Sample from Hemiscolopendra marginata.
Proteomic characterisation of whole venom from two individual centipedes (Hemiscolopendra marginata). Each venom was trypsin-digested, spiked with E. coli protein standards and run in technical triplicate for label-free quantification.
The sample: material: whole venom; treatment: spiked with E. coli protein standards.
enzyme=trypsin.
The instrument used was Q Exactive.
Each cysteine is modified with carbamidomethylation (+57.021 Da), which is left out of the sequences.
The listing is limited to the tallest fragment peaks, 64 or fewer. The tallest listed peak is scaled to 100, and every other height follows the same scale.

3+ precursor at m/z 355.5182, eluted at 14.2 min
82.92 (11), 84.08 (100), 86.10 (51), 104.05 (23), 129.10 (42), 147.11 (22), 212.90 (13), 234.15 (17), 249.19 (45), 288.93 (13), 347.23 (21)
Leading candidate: KAGENSMLSK - 90%
PTMs: none
Intensity explained: 77%
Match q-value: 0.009
Source protein: Venom protein (A0A646QJ12)
Observed mass: 1063.533 Da
Residues the ladder does not order: K1-M7
Identified fragments: 84.08 Imm-K-NH3, 86.10 Imm-L/I, 104.05 Imm-M, 129.10 y(1)-H2O, 147.11 y(1), 234.15 y(2), 347.23 y(3)